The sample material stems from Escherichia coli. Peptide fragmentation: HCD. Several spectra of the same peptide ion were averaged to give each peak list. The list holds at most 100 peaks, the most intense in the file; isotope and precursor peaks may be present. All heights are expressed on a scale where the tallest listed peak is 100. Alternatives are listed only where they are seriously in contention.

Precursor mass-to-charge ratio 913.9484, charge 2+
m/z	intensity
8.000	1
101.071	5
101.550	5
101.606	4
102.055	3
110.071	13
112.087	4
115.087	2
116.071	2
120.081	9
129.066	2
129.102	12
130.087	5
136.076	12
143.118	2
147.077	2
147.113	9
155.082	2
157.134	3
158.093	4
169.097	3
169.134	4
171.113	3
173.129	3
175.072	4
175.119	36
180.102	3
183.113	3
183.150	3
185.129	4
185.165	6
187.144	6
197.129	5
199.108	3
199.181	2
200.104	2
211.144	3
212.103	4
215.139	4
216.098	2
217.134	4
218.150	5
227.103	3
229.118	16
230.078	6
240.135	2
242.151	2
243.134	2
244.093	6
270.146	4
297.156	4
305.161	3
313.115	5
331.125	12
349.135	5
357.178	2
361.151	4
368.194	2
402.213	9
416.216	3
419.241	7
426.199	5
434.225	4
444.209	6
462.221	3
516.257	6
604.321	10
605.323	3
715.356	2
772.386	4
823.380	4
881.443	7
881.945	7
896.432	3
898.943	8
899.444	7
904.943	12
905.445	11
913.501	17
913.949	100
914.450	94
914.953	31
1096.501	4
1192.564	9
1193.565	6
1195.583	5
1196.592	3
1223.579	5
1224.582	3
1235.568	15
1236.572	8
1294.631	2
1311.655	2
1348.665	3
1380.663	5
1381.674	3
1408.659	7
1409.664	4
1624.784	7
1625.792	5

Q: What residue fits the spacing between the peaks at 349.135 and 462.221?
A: The spacing of 113.086 matches leucine or isoleucine (L/I), whose residue mass is 113.084.

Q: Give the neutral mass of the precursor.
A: The neutral mass is 1825.882 Da, from (m/z − 1.00728) × 2.

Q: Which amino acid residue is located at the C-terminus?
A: R, that is, arginine.

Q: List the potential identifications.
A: SSSSLLPELSAEANPFR plus a sodium ion in place of a proton (+21.982 Da), site not determined
Estimated confidence: firm

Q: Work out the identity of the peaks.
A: y1 at 175.119; y3 at 419.241; y5 at 604.321; b2 at 175.072; b4 at 349.135; b5 at 462.221; b8 at 823.380; b12 at 1223.579; b14 at 1408.659; y1-17 at 158.093; y2-17 at 305.161; y3-17 at 402.213; y4-17 at 516.257; y6-18 at 715.356; y11-17 at 1235.568; b3-18 at 244.093; b4-18 at 331.125; b5-18 at 444.209; a2 at 147.077; a5 at 434.225; a12 at 1195.583; a14 at 1380.663; p-18^2 at 904.943; p^2 at 913.949; imm(E) at 102.055; imm(R-17) at 112.087; imm(F) at 120.081; y5 isotope at 605.323; p-18^2 isotope at 905.445; p^2 isotope at 914.450; p^2 2nd isotope at 914.953; a12 isotope at 1196.592; b12 isotope at 1224.582; y11-17 isotope at 1236.572; a14 isotope at 1381.674; b14 isotope at 1409.664

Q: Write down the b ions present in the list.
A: b2, b4, b5, b8, b12 and b14.

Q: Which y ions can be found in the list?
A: y1, y3 and y5.

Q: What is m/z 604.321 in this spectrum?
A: m/z 604.321 is assigned as y5, that is, the last 5 residues (ANPFR), charge 1+.

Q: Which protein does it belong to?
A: Z-ring associated protein G (zapG, P0ADW3), residues 80 to 96.